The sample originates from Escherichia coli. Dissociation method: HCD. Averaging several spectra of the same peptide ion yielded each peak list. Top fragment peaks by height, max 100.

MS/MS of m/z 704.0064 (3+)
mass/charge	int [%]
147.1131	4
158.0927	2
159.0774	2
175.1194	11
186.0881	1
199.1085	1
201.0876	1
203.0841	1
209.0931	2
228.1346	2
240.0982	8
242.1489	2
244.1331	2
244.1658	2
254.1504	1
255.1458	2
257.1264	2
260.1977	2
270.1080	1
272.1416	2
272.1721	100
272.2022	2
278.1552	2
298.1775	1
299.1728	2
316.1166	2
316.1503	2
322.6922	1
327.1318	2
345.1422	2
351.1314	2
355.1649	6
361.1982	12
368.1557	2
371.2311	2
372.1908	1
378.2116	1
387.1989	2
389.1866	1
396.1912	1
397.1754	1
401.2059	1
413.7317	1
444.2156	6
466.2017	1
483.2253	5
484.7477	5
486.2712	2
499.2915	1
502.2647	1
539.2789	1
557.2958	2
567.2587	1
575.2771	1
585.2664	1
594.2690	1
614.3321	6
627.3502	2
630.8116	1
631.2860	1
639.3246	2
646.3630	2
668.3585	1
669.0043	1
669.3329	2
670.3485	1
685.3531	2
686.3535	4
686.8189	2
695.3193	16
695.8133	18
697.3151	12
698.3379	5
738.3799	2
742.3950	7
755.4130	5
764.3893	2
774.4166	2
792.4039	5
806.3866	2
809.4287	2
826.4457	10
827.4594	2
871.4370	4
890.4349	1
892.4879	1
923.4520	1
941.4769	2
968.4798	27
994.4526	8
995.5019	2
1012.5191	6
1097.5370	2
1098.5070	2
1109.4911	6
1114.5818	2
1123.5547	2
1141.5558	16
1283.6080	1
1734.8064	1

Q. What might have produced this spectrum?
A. KLEQQQAN(deam)AEPEEQVDPR
Probability: 0.99
Alternative assignments: n/a

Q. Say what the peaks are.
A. {"272.17": "y2+", "968.48": "b17++", "1141.56": "b10+", "175.12": "y1+", "826.45": "b7+", "614.33": "y5+", "1012.52": "b9+", "698.34": "prec-NH3+++", "755.41": "b6+", "387.20": "y3+", "255.15": "y2-NH3+", "257.13": "int(QQ)", "1123.55": "b10-H2O+", "371.23": "b3+", "995.50": "b9-NH3+", "809.43": "b7-NH3+", "827.46": "b7+ iso1", "486.27": "y4+", "316.12": "int(N(deam)AE)", "738.38": "b6-NH3+", "1098.51": "y9+", "627.35": "b5+", "228.13": "int(QV)", "806.39": "y14++", "941.48": "b8+", "158.09": "y1-NH3+", "585.27": "y10++", "378.21": "b6++", "372.19": "y6++", "201.09": "int(AE)", "923.45": "b8-H2O+", "499.29": "b4+", "413.73": "b7++"}

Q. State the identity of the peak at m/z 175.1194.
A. You are looking at y1+ at m/z 175.1194, which corresponds to the last residue (R), charge 1+.

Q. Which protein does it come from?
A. Ion-translocating oxidoreductase complex subunit C (rsxC, P77611), residues 602 to 619.